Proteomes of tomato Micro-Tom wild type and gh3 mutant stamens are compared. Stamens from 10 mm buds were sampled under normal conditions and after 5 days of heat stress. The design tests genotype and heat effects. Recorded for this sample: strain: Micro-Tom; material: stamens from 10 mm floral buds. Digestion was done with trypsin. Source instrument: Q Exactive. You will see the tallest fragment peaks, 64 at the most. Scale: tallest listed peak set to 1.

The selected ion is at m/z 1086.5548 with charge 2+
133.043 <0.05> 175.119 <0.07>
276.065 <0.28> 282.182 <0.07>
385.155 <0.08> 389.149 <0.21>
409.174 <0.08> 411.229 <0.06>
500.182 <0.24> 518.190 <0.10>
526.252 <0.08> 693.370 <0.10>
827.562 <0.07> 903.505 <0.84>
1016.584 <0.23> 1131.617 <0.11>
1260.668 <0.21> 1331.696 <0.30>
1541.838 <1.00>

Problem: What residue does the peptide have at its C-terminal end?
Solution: It is arginine (R).

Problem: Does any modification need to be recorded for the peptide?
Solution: Yes. Present: carbamidomethylation on C3.

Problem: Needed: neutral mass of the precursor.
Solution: 2171.095 Da, calculated as (m/z − 1.00728) × 2.

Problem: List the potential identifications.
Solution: ELC[+57.0215]DLPLAEDIPIAFNSVR
ID confidence: 99%
Also possible: n/a

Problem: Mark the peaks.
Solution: 1541.84: y14; 903.51: y8; 1331.70: y12; 276.07: internal C[+57.0215]D; 500.18: b4-H2O; 1016.58: y9; 1260.67: y11; 389.15: internal LC[+57.0215]D; 1131.62: y10; 693.37: y6; 518.19: b4; 526.25: internal PLAED; 385.16: b3-H2O; 175.12: y1; 282.18: internal PLA; 133.04: imm. C(cam)

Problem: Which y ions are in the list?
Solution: y1, y6, y8, y9, y10, y11, y12 and y14.

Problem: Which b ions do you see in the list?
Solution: b4.

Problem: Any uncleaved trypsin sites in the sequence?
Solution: Zero missed sites.